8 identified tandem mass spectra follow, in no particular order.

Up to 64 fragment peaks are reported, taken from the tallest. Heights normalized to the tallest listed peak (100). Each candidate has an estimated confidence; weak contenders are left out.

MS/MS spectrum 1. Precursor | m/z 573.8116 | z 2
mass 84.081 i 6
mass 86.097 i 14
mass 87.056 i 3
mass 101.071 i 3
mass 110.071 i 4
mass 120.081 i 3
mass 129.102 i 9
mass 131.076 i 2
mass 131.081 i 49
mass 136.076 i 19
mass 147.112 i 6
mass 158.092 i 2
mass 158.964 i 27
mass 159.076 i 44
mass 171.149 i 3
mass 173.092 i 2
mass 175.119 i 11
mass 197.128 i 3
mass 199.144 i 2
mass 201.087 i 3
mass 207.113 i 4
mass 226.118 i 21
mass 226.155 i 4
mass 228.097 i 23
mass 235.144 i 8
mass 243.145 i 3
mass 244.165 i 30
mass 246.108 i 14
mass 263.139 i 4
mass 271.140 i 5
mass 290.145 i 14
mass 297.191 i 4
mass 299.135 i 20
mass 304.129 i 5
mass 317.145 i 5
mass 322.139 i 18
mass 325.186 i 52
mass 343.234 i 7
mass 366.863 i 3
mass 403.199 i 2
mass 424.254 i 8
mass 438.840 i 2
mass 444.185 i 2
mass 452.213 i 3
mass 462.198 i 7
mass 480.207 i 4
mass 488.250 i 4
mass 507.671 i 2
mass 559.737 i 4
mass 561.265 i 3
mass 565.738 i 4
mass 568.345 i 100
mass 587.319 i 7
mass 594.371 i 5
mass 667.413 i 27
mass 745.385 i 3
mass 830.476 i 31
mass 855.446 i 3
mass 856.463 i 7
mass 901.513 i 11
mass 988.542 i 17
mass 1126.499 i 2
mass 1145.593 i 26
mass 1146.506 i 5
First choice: SASAYVPQVPK, probability 99%
Protein's organism: Nitrososphaera viennensis; Precursor neutral mass: 1145.609 Da
Labelled peaks:
immonium K-NH3	84.081
immonium Q	101.071
y1-H2O	129.102
a2	131.081
immonium Y	136.076
y1	147.112
b2	159.076
int(VP)	197.128
int(PQ)	226.118
y2-H2O	226.155
b3-H2O	228.097
int(YV-CO)	235.144
y2	244.165
b3	246.108
int(YV)	263.139
b4-H2O	299.135
int(SAY-H2O)	304.129
b4	317.145
int(SAY)	322.139
int(VPQ)	325.186
y3	343.234
int(VPQV)	424.254
a5	452.213
b5-H2O	462.198
b5	480.207
int(YVPQ)	488.250
b6-H2O	561.265
y5	568.345
y6	667.413
y7	830.476
y8	901.513
y9	988.542

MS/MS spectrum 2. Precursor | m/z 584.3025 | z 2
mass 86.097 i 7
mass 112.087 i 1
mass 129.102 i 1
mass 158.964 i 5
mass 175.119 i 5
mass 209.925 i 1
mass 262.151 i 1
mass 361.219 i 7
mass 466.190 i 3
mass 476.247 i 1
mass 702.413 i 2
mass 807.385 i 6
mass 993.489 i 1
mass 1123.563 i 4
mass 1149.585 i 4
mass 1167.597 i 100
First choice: LTNDILDVSR with a sodium ion in place of a proton (+21.982 Da); the site is not settled, probability 90%
Protein's organism: Nitrososphaera viennensis; Precursor neutral mass: 1166.590 Da
Labelled peaks:
immonium L/I	86.097
immonium R-NH3	112.087
y1	175.119
y2	262.151
y3	361.219
b4	466.190
y4	476.247
y6	702.413
b7	807.385
b9	993.489
parent	1167.597

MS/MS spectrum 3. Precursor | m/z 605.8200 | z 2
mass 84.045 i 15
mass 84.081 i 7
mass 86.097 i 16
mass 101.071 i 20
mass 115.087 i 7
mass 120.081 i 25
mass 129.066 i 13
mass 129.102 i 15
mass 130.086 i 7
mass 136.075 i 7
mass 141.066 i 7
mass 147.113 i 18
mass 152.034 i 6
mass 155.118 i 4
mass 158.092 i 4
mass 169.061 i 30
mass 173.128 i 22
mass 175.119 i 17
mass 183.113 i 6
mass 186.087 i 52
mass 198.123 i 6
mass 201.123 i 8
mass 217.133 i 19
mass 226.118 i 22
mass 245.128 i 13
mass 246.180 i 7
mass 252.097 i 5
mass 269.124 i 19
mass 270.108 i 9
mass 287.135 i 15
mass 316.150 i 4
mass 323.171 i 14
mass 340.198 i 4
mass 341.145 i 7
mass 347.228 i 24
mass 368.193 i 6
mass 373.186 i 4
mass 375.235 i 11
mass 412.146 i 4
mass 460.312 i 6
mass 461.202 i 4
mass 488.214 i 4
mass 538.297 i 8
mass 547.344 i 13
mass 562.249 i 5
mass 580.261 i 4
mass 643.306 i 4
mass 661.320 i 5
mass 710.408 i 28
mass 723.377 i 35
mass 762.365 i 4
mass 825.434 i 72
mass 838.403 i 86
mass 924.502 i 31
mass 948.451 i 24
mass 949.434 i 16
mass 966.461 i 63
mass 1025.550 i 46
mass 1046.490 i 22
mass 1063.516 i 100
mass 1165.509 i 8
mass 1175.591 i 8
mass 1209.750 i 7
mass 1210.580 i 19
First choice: GQTVDYSITVK, probability 99%
Protein's organism: Nitrososphaera viennensis; Precursor neutral mass: 1209.625 Da
Labelled peaks:
immonium Q-NH3	84.045
immonium K-NH3	84.081
immonium L/I	86.097
immonium Q	101.071
y1-H2O	129.102
y1-NH3	130.086
immonium Y	136.075
y1	147.113
a2	158.092
b2-NH3	169.061
b2	186.087
y2	246.180
b3-H2O	269.124
b3-NH3	270.108
b3	287.135
int(TVD)	316.150
y3	347.228
b4-H2O	368.193
y4	460.312
y5	547.344
y6	710.408
y7	825.434
y8	924.502
y9	1025.550

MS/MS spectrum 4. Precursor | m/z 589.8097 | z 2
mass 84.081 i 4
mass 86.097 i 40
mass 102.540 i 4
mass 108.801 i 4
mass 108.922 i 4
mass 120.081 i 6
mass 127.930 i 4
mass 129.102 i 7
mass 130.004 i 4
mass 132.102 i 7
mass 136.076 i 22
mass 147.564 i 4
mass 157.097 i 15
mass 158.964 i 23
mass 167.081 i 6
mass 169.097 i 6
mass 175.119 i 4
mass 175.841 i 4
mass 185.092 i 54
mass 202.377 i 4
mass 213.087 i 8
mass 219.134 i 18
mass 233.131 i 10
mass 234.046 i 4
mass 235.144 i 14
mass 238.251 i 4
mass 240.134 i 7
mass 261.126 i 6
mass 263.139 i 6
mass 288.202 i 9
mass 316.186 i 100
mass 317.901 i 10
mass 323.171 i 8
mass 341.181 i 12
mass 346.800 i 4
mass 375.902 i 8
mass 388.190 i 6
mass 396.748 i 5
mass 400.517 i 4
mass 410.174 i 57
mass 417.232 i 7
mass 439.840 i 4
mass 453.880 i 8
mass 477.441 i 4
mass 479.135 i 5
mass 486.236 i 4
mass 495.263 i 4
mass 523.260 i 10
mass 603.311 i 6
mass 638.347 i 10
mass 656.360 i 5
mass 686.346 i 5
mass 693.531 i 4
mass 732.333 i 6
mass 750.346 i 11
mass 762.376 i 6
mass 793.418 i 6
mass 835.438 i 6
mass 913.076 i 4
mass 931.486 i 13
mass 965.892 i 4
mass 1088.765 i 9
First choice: YVM(ox)IPAATPSL, probability 99%
Protein's organism: Nitrososphaera viennensis; Precursor neutral mass: 1177.605 Da
Labelled peaks:
immonium L/I	86.097
y1	132.102
immonium Y	136.076
int(PS-CO)	157.097
int(PS-H2O)	167.081
int(PA)	169.097
int(PS)	185.092
y2	219.134
int(M(ox)I-CO)	233.131
a2	235.144
int(PAA)	240.134
int(M(ox)I)	261.126
b2	263.139
y3	316.186
int(PAAT)	341.181
b3	410.174
y4	417.232
a4	495.263
b4	523.260
y7-H2O	638.347
y7	656.360

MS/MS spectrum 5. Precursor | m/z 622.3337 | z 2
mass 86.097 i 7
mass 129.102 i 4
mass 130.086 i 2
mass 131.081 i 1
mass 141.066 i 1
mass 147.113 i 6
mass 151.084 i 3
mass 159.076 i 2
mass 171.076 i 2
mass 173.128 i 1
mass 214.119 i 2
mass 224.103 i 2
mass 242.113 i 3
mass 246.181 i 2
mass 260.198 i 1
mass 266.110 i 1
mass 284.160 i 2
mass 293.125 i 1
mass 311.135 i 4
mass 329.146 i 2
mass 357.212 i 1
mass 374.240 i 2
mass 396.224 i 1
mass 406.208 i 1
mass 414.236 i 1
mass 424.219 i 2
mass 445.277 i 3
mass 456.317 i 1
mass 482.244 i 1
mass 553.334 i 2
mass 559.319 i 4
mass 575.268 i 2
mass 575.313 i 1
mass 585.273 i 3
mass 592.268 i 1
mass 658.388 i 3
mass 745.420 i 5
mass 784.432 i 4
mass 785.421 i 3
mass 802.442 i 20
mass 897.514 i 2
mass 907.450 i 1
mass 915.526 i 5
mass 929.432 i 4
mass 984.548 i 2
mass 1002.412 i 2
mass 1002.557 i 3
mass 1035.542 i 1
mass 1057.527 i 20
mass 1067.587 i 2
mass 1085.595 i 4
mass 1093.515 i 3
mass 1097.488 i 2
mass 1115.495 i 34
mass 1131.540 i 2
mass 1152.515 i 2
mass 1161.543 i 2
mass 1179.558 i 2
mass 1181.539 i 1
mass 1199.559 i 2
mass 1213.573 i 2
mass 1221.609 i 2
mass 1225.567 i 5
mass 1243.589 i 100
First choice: GTT(-h2o)SLGSVNAQVK, probability 90%
Protein's organism: Nitrososphaera viennensis; Precursor neutral mass: 1242.653 Da
Labelled peaks:
immonium L/I	86.097
y1-H2O	129.102
y1-NH3	130.086
a2	131.081
b2-H2O	141.066
y1	147.113
b2	159.076
a3	214.119
b3-H2O	224.103
b3	242.113
y2	246.181
int(T(-h2o)SL)	284.160
b4-H2O	311.135
b4	329.146
y3-NH3	357.212
y3	374.240
b5-H2O	424.219
y4	445.277
y5	559.319
y6	658.388
y7	745.420
y8-H2O	784.432
y8-NH3	785.421
y8	802.442
y9-H2O	897.514
y9	915.526
y10-H2O	984.548
y10	1002.557
y11-H2O	1067.587
y11	1085.595

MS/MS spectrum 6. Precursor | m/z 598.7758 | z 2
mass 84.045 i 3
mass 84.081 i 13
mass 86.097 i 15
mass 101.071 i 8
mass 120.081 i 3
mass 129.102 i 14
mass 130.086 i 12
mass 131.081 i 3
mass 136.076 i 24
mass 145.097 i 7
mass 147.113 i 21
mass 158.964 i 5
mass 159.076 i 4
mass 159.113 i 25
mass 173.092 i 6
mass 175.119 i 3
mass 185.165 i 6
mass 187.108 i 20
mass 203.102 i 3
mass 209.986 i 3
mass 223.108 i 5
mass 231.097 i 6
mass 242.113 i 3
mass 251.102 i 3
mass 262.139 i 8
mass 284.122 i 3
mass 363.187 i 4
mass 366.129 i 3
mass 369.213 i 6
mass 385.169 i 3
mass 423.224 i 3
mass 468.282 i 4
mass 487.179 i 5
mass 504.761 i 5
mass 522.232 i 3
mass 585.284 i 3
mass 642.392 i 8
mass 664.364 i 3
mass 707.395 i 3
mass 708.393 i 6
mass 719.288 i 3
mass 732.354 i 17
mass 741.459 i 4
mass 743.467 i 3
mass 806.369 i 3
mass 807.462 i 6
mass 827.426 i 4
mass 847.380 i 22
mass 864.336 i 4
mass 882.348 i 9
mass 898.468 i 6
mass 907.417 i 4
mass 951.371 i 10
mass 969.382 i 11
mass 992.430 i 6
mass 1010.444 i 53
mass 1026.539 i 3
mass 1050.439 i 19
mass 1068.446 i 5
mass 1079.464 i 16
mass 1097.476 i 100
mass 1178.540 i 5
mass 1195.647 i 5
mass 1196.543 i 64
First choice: VSYDFTVTDK with a sodium ion in place of a proton (+21.982 Da) (unlocalised), probability 90%
Protein's organism: Nitrososphaera viennensis; Precursor neutral mass: 1195.537 Da
Labelled peaks:
immonium K-NH3	84.081
immonium F	120.081
y1-H2O	129.102
y1-NH3	130.086
immonium Y	136.076
y1	147.113
a2	159.113
b2	187.108
int(SY-CO)	223.108
int(SY)	251.102
y2	262.139
y3	363.187
b4	487.179
y7	847.380
y8-H2O	992.430
y8	1010.444
b9	1050.439
y9-H2O	1079.464
y9	1097.476
parent	1196.543

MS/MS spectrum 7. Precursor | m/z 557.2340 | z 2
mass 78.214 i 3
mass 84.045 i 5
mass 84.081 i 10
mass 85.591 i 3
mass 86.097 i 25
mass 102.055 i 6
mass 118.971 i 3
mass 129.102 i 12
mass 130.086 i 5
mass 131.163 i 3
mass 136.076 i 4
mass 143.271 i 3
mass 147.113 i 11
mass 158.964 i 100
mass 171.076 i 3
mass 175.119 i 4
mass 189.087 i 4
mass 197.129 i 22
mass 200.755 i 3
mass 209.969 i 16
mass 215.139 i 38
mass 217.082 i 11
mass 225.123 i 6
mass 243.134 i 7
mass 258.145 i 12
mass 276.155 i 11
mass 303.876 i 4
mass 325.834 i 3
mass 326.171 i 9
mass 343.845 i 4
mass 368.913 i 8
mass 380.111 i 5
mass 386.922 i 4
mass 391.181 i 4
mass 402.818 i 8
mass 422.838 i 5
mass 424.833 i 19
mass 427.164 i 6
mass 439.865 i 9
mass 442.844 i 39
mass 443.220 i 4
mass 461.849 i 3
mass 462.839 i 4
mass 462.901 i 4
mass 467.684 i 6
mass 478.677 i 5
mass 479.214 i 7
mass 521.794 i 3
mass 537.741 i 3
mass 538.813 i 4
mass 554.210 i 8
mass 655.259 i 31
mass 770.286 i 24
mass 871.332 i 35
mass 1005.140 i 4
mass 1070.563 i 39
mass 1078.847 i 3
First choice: ELTDTM(diox)DEK, probability 90%
Protein's organism: Nitrososphaera viennensis; Precursor neutral mass: 1112.453 Da
Labelled peaks:
immonium E-H2O	84.045
immonium K-NH3	84.081
immonium L/I	86.097
a1	102.055
y1-H2O	129.102
y1-NH3	130.086
y1	147.113
a2	215.139
b2-H2O	225.123
b2	243.134
y2-H2O	258.145
y2	276.155
b3-H2O	326.171
int(DTM(diox))	380.111
y3	391.181
y7-H2O++	427.164
y4	554.210
y5	655.259
y6	770.286
y7	871.332

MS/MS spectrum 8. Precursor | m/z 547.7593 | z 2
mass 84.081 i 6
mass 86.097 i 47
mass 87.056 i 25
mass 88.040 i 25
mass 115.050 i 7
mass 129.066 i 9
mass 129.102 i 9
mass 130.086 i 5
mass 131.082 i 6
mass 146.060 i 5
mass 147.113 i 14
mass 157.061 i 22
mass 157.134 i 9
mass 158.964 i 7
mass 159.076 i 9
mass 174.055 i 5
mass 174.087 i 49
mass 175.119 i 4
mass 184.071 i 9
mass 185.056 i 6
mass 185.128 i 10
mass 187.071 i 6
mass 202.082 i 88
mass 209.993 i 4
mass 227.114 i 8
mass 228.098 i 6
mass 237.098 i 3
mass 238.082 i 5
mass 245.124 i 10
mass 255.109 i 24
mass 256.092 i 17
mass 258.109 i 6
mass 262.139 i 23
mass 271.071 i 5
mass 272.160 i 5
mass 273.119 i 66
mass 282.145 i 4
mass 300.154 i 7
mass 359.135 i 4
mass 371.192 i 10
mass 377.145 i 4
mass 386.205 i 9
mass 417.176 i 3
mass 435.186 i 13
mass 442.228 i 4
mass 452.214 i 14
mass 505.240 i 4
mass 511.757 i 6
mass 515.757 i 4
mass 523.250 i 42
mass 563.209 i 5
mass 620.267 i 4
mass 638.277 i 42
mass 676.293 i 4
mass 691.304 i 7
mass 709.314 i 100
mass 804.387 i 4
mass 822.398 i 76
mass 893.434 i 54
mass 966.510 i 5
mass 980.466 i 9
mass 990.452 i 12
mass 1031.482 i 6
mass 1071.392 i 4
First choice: NSALADAW(kyn)DK, probability 90%
Protein's organism: Nitrososphaera viennensis; Precursor neutral mass: 1093.504 Da
Labelled peaks:
immonium K-NH3	84.081
immonium L/I	86.097
a1	87.056
immonium D	88.040
y1-H2O	129.102
y1-NH3	130.086
int(SA-CO)	131.082
y1	147.113
int(AL-CO)	157.134
int(SA)	159.076
a2	174.087
b2-H2O	184.071
b2-NH3	185.056
int(AL)	185.128
int(AD)	187.071
b2	202.082
a3	245.124
b3-H2O	255.109
b3-NH3	256.092
int(ADA)	258.109
y2	262.139
int(SAL)	272.160
b3	273.119
int(LAD)	300.154
int(ALAD)	371.192
int(DAW(kyn))	377.145
b4	386.205
y3-NH3	435.186
y3	452.214
y4-H2O	505.240
y4	523.250
y5-H2O	620.267
y5	638.277
y6-H2O	691.304
y6	709.314
y7-H2O	804.387
y7	822.398
y8	893.434
y9	980.466

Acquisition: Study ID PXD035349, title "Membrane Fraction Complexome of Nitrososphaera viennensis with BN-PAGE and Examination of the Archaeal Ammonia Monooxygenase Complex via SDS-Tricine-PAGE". The specimen is from Nitrososphaera viennensis EN76. For digestion, trypsin was used. For these measurements the instrument was Q Exactive HF. These are deconvoluted peaks, so an ion of higher charge, the precursor included, can appear at its 1+ m/z.